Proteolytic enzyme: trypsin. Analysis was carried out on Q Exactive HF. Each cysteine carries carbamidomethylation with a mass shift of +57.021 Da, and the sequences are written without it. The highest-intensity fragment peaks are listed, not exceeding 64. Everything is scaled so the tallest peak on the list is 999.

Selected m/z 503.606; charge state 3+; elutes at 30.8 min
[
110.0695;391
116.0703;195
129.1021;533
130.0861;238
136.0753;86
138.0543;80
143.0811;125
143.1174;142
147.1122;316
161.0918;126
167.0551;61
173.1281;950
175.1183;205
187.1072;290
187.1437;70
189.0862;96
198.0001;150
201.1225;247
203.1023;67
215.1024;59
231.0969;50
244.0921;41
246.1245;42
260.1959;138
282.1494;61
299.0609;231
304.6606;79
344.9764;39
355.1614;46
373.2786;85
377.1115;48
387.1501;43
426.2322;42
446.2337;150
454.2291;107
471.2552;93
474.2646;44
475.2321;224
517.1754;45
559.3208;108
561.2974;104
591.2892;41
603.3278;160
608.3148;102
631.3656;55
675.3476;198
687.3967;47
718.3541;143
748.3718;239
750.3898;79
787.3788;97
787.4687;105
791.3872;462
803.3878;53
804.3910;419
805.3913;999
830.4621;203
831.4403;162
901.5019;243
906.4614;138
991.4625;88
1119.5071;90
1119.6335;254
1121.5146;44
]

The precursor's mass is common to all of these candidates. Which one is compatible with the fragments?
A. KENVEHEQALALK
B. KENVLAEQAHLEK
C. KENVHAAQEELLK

C, sequence KENVHAAQEELLK.

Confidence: high
Marked peaks: y1-H2O+ = 129.10 | H immonium = 110.07 | y1+ = 147.11 | y8+ = 901.50 | y1-NH3+ = 130.09 | y7+ = 830.46 | y2+ = 260.20 | b4-NH3+ = 454.23 | b5+ = 608.31 | b4+ = 471.26 | b10-NH3+ = 1119.51 | y3+ = 373.28 | b5++ = 304.66 | b7+ = 750.39 | y3++ = 187.14 | y5+ = 631.37 | b3-NH3+ = 355.16 | int(QEE) = 387.15 | b5-NH3+ = 591.29
Another precursor seems to contribute: STLSECLDKPCAK [z=3] - b2+ = 189.09 | y4+ = 475.23 | y5+ = 603.33 | y6+ = 718.35 | y7+ = 831.44 | y8+ = 991.46